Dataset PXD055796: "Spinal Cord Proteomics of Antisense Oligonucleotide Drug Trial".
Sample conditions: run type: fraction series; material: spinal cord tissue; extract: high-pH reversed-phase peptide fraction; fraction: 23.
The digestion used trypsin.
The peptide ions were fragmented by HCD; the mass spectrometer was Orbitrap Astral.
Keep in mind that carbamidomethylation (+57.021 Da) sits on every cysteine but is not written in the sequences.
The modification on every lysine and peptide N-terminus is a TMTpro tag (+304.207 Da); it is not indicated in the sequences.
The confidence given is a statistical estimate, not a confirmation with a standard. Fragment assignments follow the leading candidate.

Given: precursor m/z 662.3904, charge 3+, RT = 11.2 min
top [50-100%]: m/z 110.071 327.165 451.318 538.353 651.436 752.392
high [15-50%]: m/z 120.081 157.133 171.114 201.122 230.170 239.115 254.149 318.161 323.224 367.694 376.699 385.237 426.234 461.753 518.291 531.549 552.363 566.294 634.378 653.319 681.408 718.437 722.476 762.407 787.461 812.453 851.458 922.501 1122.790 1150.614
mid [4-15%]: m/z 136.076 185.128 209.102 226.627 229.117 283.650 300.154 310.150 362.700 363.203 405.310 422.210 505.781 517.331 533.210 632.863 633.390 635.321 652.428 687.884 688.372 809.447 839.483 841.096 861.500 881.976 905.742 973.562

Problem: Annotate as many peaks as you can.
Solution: 451.318 y1 +K, 538.353 y2 +S, 651.436 y3 +I, 722.476 y4 +A, 566.294 b2 +M[Oxidation]N, 653.319 b3 +S, 752.392 b4 +V, 851.458 b5 +V, 922.501 b6 +A, 1150.614 b8 +LD, 635.321 b3-H2O, 787.461 b5-CH4SO, 300.154 int. ALD

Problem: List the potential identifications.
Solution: M[Oxidation]NSVVALDLAISK (99%)

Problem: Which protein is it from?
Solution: Nidogen-1 (NID1, P14543), residues 1170 to 1182.